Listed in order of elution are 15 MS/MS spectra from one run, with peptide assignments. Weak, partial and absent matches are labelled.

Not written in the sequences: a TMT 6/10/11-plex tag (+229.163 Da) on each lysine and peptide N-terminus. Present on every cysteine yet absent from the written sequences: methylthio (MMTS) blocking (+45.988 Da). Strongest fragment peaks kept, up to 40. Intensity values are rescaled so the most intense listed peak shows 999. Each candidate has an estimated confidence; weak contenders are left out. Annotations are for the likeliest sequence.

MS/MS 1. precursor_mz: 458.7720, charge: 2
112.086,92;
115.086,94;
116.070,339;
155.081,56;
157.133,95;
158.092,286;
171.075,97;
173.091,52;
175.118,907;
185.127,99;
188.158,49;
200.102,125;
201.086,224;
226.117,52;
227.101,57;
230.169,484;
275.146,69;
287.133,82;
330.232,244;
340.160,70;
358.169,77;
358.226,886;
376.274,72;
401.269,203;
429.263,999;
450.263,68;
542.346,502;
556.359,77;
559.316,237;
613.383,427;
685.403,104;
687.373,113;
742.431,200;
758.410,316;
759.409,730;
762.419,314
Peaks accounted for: 175.118 y1 +R, 559.316 y5, 358.226 b2 +AG, 429.263 b3 +A, 542.346 b4 +I, 613.383 b5 +A, 742.431 b6 +E, 158.092 y1-NH3, 287.133 y2-NH3, 358.169 y3-NH3, 330.232 a2, 401.269 a3, 450.263 precursor-NH3++, 157.133 int(AI-CO), 173.091 int(AE-CO), 185.127 int(AI), 201.086 int(AE), 112.086 R-NH3 immonium, 230.169 cleaved tag
Best candidate: AGAIAER
How sure: 0.55
Other contenders: something else (prob. 0.45)

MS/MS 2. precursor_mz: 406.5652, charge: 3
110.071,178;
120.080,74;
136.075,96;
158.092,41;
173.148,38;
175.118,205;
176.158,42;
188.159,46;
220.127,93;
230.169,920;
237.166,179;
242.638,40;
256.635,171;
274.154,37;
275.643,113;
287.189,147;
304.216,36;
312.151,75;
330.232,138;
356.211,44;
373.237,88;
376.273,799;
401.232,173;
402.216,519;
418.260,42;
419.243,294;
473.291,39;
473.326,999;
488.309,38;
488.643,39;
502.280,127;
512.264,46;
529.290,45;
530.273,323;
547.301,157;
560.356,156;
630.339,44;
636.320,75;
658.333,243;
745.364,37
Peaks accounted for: none
Best candidate: unassigned

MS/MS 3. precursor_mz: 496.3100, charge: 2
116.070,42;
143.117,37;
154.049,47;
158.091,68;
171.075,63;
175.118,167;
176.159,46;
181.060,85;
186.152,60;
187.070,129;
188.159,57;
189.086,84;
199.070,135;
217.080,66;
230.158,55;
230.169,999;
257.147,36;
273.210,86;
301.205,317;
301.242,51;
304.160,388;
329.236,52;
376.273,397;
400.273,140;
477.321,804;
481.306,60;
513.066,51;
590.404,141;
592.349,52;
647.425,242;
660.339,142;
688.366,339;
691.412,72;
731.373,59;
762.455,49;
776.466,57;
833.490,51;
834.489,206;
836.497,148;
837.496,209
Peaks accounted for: none
Best candidate: unassigned

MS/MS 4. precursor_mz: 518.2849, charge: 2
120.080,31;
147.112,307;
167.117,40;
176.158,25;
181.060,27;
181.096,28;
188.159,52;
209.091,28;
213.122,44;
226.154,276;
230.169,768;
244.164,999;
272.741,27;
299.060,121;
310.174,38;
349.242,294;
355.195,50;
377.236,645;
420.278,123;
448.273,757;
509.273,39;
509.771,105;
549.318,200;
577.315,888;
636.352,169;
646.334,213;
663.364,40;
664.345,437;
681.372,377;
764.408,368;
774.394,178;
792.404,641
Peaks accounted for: none
Best candidate: no confident match

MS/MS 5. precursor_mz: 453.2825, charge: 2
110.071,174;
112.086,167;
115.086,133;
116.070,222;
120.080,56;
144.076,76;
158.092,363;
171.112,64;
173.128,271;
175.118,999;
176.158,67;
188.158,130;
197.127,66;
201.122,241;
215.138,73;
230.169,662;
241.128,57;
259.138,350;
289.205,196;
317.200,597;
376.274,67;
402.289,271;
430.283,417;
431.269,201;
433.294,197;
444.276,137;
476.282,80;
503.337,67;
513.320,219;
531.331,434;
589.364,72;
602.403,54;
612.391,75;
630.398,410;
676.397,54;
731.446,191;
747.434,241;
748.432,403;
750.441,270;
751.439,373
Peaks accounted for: none
Best candidate: no confident match

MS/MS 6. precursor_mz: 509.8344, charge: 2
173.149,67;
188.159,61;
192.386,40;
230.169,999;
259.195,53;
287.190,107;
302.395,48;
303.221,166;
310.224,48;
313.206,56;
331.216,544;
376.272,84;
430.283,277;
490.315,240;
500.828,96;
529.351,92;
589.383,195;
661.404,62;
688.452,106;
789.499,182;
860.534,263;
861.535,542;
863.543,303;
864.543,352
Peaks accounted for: none
Best candidate: no peptide assigned

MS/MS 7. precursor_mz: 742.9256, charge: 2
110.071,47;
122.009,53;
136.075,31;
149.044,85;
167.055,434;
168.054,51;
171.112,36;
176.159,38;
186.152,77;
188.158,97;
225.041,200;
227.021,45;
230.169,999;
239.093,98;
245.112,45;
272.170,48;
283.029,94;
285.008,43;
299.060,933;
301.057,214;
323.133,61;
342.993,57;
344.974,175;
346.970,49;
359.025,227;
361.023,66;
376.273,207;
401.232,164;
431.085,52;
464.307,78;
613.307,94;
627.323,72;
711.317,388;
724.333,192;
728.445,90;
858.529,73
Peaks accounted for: none
Best candidate: unassigned

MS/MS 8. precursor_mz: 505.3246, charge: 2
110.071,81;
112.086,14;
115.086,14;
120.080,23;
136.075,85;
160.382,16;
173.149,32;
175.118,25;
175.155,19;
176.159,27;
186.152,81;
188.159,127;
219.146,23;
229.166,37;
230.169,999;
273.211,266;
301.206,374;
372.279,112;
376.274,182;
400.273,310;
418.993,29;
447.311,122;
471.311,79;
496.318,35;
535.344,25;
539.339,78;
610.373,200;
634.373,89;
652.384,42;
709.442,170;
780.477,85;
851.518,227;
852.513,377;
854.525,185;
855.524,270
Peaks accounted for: none
Best candidate: no peptide assigned

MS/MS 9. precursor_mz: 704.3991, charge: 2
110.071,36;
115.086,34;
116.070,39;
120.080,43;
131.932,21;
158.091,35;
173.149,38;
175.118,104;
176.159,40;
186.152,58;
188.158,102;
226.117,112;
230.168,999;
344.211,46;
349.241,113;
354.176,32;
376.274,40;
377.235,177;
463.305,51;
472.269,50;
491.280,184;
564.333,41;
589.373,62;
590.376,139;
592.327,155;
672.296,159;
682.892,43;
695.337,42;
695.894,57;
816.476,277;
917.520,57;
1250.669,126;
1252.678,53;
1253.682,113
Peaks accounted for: 376.274 y1 +K, 463.305 y2 +S, 816.476 y5 +PQQ, 917.520 y6 +T, 377.235 b1 +F, 491.280 b2 +N, 592.327 b3 +T, 349.241 a1, 564.333 a3, 695.894 precursor-NH3++, 354.176 int(PQQ), 120.080 F immonium, 230.168 cleaved tag
Best candidate: FNTPQQSK
How sure: 0.75
Other contenders: something else (prob. 0.25)

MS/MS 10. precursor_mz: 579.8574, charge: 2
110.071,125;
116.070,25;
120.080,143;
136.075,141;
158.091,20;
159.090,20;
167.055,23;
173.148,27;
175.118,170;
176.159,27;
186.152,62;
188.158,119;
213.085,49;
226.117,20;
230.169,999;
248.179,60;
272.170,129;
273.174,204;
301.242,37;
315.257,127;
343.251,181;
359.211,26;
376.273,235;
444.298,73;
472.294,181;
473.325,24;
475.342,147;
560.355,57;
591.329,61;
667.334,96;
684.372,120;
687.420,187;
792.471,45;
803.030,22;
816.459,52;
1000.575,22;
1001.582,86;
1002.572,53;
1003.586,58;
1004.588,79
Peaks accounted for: none
Best candidate: not identified

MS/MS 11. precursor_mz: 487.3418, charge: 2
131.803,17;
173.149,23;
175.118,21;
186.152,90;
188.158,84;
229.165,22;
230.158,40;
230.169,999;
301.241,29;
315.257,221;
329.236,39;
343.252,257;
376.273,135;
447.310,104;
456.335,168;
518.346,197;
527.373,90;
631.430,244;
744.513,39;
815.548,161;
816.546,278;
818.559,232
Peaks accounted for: none
Best candidate: unidentified

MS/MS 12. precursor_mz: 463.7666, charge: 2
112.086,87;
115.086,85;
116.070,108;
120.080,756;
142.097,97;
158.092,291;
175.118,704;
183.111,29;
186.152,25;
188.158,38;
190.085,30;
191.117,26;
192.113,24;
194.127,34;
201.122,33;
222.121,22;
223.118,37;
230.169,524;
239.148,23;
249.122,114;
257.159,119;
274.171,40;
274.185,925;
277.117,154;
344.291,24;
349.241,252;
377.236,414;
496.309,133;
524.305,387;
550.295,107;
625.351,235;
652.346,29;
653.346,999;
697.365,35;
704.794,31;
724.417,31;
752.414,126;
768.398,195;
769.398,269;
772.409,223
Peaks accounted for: none
Best candidate: none found

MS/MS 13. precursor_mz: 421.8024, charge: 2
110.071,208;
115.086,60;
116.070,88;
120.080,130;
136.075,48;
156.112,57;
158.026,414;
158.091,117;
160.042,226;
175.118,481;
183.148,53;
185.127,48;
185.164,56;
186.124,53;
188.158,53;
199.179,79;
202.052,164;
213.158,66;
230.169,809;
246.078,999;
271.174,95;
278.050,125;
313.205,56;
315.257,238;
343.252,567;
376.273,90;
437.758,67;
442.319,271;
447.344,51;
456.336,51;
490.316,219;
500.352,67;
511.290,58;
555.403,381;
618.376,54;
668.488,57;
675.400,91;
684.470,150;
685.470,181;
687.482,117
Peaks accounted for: none
Best candidate: none found

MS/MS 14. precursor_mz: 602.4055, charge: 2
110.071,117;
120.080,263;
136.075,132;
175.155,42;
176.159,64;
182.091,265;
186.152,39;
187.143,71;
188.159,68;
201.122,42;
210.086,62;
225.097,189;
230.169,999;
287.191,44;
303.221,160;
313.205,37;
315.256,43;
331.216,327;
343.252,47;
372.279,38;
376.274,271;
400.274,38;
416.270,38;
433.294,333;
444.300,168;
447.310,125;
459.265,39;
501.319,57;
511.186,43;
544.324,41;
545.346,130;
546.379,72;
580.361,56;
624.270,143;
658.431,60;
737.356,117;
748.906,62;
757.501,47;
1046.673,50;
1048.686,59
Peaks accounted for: 376.274 y1 +K, 447.310 y2 +A, 546.379 y3 +V, 331.216 b1 +T, 444.300 b2 +L, 545.346 b3 +T, 658.431 b4 +L, 757.501 b5 +V, 303.221 a1, 230.169 cleaved tag
Best candidate: TLTLVAK
How sure: 0.85
Other contenders: something else (prob. 0.15)
Calculated mass: 1202.8004 Da
Precursor error: -3.3 ppm
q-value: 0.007
Order not fixed by the main ion series: none

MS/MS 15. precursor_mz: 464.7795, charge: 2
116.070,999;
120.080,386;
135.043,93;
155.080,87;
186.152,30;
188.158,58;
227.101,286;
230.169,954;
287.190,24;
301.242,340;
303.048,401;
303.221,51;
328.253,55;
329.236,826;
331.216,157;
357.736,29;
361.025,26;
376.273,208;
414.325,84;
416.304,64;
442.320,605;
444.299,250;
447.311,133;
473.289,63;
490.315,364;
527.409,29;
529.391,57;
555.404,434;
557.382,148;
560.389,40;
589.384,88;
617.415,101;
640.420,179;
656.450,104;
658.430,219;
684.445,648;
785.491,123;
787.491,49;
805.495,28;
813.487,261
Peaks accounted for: none
Best candidate: unassigned

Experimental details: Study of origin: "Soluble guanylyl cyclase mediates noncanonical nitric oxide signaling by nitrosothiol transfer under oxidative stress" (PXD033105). Species in the dataset: Mus musculus and Rattus norvegicus. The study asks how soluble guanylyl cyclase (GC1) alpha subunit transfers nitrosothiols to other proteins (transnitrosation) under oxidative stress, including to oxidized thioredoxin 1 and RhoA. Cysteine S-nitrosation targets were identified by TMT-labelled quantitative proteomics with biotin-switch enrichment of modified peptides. The peptides result from digestion with trypsin. Measurements were performed with Q Exactive HF as the instrument.